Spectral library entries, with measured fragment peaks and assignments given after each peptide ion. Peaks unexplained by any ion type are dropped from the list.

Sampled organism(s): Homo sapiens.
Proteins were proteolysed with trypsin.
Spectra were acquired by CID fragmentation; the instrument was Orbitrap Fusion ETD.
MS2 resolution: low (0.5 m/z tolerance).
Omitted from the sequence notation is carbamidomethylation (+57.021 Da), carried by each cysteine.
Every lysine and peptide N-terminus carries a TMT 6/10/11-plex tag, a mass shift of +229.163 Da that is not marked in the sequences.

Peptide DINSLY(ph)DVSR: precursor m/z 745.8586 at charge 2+
262.01	2 [y2+]
345.14	12 [b1+]
361.21	15 [y3+]
362.15	3 [y3+ isotope]
430.27	4 [a2+]
458.21	10 [b2+]
572.26	10 [b3+]
641.28	3 [b4-H2O+]
719.38	4 [y5+]
720.41	2 [y5+ isotope]
737.02	100 [p-H2O++]
754.36	2 [b5-H2O+]
772.47	4 [b5+]
773.33	2 [b5+ isotope]
832.29	5 [y6+]
833.10	2 [y6+ isotope]
901.42	6 [y7-H2O+]
919.36	14 [y7+]
920.32	3 [y7+ isotope]
1033.47	18 [y8+]
1034.48	6 [y8+ isotope]
1112.45	9 [b7-H2O+]
1128.45	2 [y9-H2O+]
1129.46	4 [y9-NH3+]
1130.41	40 [b7+]
1131.48	13 [b7+ isotope]
1146.61	13 [y9+]
1147.56	5 [y9+ isotope]
1211.62	4 [b8-H2O+]
1229.54	12 [b8+]
1230.50	9 [b8+ isotope]
1298.59	6 [b9-H2O+]
1316.61	4 [b9+]
1317.64	2 [b9+ isotope]
Confidence: 99%